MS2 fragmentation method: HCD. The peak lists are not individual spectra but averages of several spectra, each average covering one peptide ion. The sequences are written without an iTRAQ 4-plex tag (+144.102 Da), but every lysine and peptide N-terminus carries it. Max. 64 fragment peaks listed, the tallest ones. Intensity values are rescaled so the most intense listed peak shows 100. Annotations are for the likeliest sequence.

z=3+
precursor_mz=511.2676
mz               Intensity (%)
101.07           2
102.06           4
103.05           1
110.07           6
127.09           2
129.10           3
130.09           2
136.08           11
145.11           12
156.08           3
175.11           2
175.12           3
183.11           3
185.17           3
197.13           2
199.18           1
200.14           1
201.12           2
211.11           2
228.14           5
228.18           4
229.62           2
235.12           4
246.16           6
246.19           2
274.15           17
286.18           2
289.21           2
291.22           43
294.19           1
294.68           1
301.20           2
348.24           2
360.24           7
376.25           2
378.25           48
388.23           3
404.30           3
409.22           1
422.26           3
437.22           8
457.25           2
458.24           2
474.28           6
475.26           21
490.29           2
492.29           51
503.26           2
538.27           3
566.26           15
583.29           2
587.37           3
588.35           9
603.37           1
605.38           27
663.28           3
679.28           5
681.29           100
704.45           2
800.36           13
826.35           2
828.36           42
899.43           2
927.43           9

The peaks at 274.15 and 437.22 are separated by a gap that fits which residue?
The residue mass of tyrosine (Y) is 163.06, which matches the gap of 163.07.

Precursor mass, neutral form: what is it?
A neutral mass of 1530.781 Da follows from (m/z − 1.00728) × 3.

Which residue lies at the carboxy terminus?
K = lysine.

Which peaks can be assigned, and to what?
291.22: y1 +K | 378.25: y2 +S | 492.29: y3 +N | 605.38: y4 +L | 704.45: y5 +V | 274.15: b1 +E | 437.22: b2 +Y | 566.26: b3 +E | 681.29: b4 +D | 828.36: b5 +F | 927.43: b6 +V | 360.24: y2-H2O | 474.28: y3-H2O | 475.26: y3-NH3 | 587.37: y4-H2O | 588.35: y4-NH3 | 294.19: y4-H2O++ | 294.68: y4-NH3++ | 663.28: b4-H2O | 246.16: a1 | 409.22: a2 | 538.27: a3 | 800.36: a5 | 899.43: a6 | 200.14: int(LN-CO) | 228.14: int(LN) | 102.06: imm. E | 136.08: imm. Y | 145.11: tag ion

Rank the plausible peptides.
EYEDFVLNSK
Confidence: secure

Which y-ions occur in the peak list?
y1, y2, y3, y4 and y5.